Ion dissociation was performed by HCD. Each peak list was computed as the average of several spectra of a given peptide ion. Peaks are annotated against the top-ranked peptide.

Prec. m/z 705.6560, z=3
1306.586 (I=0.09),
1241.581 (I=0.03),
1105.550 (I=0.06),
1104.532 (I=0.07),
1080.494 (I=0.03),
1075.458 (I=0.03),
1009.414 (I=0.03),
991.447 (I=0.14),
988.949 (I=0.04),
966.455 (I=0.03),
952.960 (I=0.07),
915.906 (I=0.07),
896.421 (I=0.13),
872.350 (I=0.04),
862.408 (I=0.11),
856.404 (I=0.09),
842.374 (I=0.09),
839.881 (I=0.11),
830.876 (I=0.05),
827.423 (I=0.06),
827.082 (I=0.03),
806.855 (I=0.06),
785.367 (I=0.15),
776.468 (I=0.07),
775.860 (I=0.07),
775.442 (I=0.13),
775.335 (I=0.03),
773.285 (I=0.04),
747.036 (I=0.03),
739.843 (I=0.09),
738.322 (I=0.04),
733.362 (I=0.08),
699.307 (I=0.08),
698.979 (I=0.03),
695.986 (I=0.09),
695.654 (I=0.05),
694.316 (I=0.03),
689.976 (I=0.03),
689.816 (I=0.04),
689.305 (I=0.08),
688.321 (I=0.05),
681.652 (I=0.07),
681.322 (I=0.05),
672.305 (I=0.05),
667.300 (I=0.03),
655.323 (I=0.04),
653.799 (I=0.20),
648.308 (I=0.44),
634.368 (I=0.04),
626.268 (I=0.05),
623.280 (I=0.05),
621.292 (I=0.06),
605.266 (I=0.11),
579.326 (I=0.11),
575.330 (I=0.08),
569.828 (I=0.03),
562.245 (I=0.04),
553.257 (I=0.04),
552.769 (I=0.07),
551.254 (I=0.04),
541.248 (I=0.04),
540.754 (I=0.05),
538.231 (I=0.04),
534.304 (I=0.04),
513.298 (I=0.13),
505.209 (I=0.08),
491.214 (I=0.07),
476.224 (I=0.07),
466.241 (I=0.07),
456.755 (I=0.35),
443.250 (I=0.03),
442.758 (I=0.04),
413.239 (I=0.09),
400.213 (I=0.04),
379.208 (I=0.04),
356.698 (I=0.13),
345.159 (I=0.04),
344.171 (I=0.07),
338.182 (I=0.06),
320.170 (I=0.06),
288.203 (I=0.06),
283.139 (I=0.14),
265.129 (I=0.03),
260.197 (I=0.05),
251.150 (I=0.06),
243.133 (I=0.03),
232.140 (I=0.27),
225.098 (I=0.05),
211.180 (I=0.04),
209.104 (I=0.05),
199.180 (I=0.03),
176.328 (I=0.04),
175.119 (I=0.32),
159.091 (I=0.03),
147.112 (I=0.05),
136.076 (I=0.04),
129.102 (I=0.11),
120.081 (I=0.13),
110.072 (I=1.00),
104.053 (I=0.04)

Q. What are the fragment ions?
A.
ion	m/z
imm. H	110.072
y1	175.119
y7	991.447
imm. F	120.081
y6	862.408
y4	605.266
y5	733.362
y8	1104.532
y3	476.224
y8^2+	552.769
y9^2+	621.292
y8 isotope	1105.550
y9	1241.581
imm. W	159.091

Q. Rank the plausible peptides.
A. NCVFAHCVHLEEKEWDR
Probability correct: 99%

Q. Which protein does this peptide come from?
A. Guanine deaminase (guaD, P76641), residues 271 to 287.

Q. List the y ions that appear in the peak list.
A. y1, y3, y4, y5, y6, y7, y8 and y9.

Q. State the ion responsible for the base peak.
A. The peak at m/z 110.072 is assigned to imm. H, which represents the immonium ion of histidine.

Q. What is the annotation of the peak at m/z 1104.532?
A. The ion at m/z 1104.532 is y8, corresponding to the last 8 residues (LEEKEWDR), charge 1+.